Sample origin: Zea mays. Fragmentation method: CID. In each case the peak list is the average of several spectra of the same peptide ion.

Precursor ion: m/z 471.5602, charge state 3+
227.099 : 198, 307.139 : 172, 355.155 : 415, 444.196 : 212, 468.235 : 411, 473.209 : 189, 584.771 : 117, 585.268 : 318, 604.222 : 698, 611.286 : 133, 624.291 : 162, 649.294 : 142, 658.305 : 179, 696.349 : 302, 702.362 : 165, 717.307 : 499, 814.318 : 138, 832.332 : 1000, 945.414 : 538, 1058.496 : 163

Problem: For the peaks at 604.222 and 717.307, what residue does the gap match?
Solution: The spacing of 113.085 matches leucine or isoleucine (L/I), whose residue mass is 113.084.

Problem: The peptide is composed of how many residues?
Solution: 11 amino acid residues.

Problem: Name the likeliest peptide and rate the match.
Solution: PEQILDLC[+57.0215]HC[+57.0215]K (confident, 99%)

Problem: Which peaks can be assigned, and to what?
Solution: 832.332 is y6; 604.222 is y4; 945.414 is y7; 717.307 is y5; 355.155 is b3; 468.235 is b4; 585.268 is y9-NH3++; 696.349 is b6; 444.196 is y3; 227.099 is b2; 473.209 is y7++; 658.305 is y10++; 307.139 is y2; 1058.496 is y8; 649.294 is y10-H2O++; 814.318 is y6-H2O; 584.771 is y9-H2O++

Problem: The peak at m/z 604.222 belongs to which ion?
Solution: The ion y4 accounts for m/z 604.222: the last 4 residues (CHCK), charge 1+.

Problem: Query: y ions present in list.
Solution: y2, y3, y4, y5, y6, y7, y8 and y10.

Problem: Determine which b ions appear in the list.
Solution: b2, b3, b4 and b6.